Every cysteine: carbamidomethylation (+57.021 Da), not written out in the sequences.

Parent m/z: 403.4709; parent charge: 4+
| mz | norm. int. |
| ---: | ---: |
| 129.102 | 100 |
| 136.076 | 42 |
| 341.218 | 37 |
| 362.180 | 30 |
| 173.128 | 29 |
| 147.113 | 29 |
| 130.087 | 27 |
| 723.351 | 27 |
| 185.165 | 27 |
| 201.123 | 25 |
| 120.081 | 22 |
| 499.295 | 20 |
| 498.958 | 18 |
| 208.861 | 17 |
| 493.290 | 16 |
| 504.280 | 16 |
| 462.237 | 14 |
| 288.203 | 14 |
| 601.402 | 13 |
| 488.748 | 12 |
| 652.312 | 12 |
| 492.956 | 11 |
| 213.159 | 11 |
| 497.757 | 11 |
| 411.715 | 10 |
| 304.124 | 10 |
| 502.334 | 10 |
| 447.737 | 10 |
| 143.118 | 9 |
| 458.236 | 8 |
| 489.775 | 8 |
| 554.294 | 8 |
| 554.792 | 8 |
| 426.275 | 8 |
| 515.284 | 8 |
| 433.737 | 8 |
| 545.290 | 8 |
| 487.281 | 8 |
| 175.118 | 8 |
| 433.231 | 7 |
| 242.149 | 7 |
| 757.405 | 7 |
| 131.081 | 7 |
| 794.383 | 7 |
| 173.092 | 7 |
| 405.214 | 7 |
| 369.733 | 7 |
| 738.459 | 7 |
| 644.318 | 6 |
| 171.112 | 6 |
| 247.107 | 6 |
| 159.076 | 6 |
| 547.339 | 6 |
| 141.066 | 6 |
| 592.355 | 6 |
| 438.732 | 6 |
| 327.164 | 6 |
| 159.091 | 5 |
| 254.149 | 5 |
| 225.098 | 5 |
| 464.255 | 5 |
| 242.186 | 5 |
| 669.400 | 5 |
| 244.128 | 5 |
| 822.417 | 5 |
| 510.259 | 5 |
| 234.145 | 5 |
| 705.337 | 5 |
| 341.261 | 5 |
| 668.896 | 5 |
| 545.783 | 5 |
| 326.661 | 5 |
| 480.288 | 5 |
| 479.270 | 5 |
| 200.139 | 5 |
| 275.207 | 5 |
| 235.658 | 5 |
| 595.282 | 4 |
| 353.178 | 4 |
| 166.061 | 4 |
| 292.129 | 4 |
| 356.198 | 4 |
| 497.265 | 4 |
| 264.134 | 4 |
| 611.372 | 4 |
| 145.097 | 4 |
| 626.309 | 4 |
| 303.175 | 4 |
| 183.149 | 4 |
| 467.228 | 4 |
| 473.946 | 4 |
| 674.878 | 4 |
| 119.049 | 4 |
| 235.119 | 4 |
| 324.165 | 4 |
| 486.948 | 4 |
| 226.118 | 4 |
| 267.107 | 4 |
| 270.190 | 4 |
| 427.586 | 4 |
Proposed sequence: VIQYLATVAGHSHSK
Certainty: confident, 99%
Theoretical neutral mass: 1609.8576 Da
Bonds covered: 11 of 14
Observed mass: 1609.854 Da
What each peak is:
y1: 147.113
y2: 234.145
y4: 458.236
y6: 652.312
y6²⁺: 326.661
y7: 723.351
y7²⁺: 362.180
y8: 822.417
y8²⁺: 411.715
y9²⁺: 462.237
y10²⁺: 497.757
y11²⁺: 554.294
b2: 213.159
b3: 341.218
b4: 504.280
y1-H2O: 129.102
y1-NH3: 130.087
y7-H2O: 705.337
y7-H2O²⁺: 353.178
y10-H2O²⁺: 488.748
y11-H2O²⁺: 545.290
y11-NH3²⁺: 545.783
a2: 185.165
internal IQY: 405.214
imm(Y): 136.076
y11²⁺ isotope: 554.792

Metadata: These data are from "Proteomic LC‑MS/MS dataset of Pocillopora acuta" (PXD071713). Source species: Pocillopora acuta. Recorded for this sample: material: whole larvae (pool of 10); time: stage 4 settler. Enzyme used for proteolysis: trypsin. Tandem mass spectra were obtained on Q Exactive HF by means of HCD fragmentation.